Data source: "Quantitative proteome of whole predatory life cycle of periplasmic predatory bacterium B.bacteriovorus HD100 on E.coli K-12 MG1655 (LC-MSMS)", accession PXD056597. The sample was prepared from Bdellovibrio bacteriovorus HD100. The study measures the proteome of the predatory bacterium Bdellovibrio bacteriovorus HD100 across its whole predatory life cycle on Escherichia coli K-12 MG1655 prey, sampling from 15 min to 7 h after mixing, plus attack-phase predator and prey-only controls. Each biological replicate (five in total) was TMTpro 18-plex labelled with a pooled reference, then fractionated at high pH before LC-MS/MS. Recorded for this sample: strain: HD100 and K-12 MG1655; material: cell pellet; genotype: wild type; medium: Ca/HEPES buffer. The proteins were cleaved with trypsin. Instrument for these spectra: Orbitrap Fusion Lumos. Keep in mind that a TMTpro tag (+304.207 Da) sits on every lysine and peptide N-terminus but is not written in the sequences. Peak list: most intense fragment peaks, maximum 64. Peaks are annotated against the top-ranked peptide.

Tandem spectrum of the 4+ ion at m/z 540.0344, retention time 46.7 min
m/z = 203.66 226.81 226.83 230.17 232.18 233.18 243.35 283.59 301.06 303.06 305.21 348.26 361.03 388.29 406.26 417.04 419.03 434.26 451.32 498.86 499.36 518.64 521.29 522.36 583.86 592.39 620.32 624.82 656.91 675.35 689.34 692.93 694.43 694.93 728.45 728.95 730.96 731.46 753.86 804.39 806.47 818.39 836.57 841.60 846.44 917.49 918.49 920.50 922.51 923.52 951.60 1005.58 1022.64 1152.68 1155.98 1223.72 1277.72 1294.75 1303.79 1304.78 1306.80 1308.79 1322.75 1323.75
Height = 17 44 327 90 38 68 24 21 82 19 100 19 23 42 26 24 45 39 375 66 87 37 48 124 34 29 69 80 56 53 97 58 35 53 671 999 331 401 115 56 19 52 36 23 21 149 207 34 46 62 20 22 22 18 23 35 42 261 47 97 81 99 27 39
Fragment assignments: y1+ = 451.32; y2+ = 522.36; b10++ = 753.86; cleaved tag = 305.21; b9++ = 689.34; b8++ = 624.82; b11++ = 818.39; b2+ = 521.29; b1+ = 406.26
Sequence: TDEEIRAEEEEAK
Estimated confidence: 0.90
Other candidates: none found
Precursor error: -0.4 ppm | Intensity explained: 16% | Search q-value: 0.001 | Source protein: ATP-dependent Clp protease ATP-binding subunit ClpX (clpX, Q6MH12) | Residues: 414-426 | Protein's organism: Bdellovibrio bacteriovorus | Observed mass: 2156.108 Da